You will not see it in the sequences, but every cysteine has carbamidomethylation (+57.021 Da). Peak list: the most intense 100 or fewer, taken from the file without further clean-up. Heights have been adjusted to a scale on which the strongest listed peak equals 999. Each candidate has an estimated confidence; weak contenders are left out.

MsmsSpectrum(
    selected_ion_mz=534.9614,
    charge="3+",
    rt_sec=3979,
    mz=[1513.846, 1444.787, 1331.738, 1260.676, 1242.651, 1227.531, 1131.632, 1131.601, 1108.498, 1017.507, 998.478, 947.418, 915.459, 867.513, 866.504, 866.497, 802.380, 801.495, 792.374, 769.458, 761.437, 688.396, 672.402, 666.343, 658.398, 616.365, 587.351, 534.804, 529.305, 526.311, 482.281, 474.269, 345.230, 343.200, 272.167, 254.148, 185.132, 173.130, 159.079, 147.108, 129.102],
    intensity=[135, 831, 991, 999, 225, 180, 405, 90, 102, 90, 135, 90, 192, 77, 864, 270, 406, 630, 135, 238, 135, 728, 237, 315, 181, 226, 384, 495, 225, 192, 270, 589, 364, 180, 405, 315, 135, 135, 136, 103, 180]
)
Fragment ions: 345.230 = y3, 474.269 = y4, 587.351 = y5, 688.396 = y6, 801.495 = y7, 1131.632 = y10, 1260.676 = y11, 1331.738 = y12, 1444.787 = y13, 159.079 = b2, 343.200 = b4, 802.380 = b8, 1242.651 = y11-18, 1513.846 = y14-18, 254.148 = b3-18
ID: ASLAESDKITLEVAR - confident
PTMs: none
Molecular formula: C68H119N19O25
Precursor mass error: -0.0 ppm
Bonds covered: 9 of 14
Stretches of unproven order: A1-S2, S6-K8, V13-R15

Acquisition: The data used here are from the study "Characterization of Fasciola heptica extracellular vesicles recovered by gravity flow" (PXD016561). The biological material was derived from Fasciola hepatica. The study characterises the protein cargo of extracellular vesicles released in vitro by adult Fasciola hepatica and isolated by a gravity flow dialysis method, comparing it with vesicles from differential centrifugation, and tests their immunomodulatory effects on murine dendritic cells. The deposited data are a shotgun proteomics identification of the gravity-flow vesicles. Sample details: material: extracellular vesicles from excretory-secretory products; time: adult stage, 5 h culture; extract: gravity flow dialysis isolation. Proteolytic enzyme: trypsin.